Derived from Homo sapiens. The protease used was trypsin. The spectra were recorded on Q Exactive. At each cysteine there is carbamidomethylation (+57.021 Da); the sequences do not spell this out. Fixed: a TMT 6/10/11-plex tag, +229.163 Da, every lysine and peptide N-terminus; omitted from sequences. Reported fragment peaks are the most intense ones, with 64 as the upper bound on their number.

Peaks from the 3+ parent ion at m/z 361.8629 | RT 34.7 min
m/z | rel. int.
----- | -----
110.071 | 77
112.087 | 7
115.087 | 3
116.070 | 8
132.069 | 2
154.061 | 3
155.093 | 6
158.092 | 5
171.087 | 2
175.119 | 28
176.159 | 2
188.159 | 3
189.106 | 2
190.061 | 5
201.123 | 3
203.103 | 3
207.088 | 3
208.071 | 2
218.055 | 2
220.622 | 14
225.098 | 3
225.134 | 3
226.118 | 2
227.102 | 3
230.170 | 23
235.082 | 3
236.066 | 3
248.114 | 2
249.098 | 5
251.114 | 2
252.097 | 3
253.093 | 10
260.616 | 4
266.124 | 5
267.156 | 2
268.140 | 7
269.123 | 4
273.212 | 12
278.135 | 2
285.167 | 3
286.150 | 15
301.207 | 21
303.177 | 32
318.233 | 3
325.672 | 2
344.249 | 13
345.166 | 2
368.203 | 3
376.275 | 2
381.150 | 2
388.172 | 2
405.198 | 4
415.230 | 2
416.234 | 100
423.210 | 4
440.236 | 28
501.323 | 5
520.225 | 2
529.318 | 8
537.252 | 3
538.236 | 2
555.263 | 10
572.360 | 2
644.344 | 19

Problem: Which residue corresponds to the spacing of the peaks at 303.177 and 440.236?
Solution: Spacing 137.059 -> histidine (H), residue mass 137.059.

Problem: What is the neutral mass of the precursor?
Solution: The value is 1082.567 Da, the product of (m/z − 1.00728) and 3.

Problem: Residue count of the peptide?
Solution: The peptide has 7 residues.

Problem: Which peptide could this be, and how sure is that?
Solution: ADLDHQR
Probability correct: 0.99

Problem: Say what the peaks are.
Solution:
- 110.071: imm H
- 112.087: imm R-NH3
- 158.092: y(1)-NH3
- 175.119: y(1)
- 220.622: y(3)(2+)
- 225.098: DH-CO internal
- 230.170: intact tag
- 253.093: DH internal
- 266.124: HQ internal
- 273.212: a(1)
- 278.135: y(4)(2+)
- 285.167: y(2)-H2O
- 286.150: y(2)-NH3
- 301.207: b(1)
- 303.177: y(2)
- 325.672: y(5)-H2O(2+)
- 381.150: DHQ internal
- 416.234: b(2)
- 423.210: y(3)-NH3
- 440.236: y(3)
- 501.323: a(3)
- 529.318: b(3)
- 537.252: y(4)-H2O
- 538.236: y(4)-NH3
- 555.263: y(4)
- 644.344: b(4)